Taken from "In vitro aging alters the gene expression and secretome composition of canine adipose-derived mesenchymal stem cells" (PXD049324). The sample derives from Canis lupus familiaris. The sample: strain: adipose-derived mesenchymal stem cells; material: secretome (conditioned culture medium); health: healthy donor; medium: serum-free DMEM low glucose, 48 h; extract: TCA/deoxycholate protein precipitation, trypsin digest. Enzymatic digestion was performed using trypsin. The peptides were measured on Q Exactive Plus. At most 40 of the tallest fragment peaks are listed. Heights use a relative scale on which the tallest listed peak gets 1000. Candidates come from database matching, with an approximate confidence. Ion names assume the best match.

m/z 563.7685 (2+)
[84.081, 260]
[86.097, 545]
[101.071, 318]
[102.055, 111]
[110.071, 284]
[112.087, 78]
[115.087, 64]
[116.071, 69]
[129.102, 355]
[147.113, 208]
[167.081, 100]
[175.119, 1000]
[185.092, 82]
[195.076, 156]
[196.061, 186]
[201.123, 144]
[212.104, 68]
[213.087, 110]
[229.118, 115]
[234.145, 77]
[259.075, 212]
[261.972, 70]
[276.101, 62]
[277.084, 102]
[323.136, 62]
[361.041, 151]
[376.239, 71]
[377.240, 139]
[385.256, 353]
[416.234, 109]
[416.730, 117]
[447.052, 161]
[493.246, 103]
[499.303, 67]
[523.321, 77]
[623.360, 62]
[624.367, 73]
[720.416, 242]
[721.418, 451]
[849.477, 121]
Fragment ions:
L/I immonium	86.097
y1-H2O	129.102
K-NH3 immonium	84.081
y1	147.113
a2	201.123
b2	229.118
E immonium	102.055
ID: LDSSETTM[Oxidation]VK [60%] or other [40%]
Measured neutral mass: 1125.522 Da